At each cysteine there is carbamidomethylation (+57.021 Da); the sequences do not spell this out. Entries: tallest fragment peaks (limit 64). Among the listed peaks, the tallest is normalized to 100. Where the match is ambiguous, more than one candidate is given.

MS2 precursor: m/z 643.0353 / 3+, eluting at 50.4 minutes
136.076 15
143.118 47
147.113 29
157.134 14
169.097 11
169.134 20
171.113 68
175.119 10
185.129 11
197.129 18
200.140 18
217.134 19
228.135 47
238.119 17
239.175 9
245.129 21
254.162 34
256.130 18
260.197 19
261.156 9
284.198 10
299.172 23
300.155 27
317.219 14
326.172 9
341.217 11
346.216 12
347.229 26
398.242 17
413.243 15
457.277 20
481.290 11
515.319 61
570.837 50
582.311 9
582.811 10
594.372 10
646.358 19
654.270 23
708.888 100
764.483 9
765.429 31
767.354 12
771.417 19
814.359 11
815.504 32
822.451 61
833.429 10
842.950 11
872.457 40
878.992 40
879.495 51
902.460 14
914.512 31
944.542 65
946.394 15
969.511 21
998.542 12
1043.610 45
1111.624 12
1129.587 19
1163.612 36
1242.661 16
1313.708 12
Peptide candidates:
- VALNLPRPPPPEMPASLK - confident
Mods: none | Formula: C88H147N23O23S | Precursor error: +4.1 ppm | Cleavages seen: 13 of 17 | Observed mass: 1926.084 Da
Peak identities: a2+ at 143.118, y1+ at 147.113, internal AL-CO at 157.134, internal PA at 169.097, b2+ at 171.113, internal AL at 185.129, internal LN-CO at 200.140, internal LN at 228.135, internal PAS-H2O at 238.119, internal PR at 254.162, internal PAS at 256.130, y2+ at 260.197, b3+ at 284.198, internal ALN at 299.172, internal LNL at 341.217, y3+ at 347.229, b4+ at 398.242, internal NLPR at 481.290, y5+ at 515.319, y11++ at 582.311, y11++ isotope at 582.811, y6+ at 646.358, y13++ at 708.888, b7+ at 764.483, y14++ at 765.429, y15++ at 822.451, y8+ at 872.457, y16++ at 878.992, y16++ isotope at 879.495, y17++ at 914.512, y9+ at 969.511, y11+ at 1163.612

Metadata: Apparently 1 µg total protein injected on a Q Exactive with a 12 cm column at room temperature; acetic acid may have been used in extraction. Digest: trypsin. Fragmentation mode: HCD.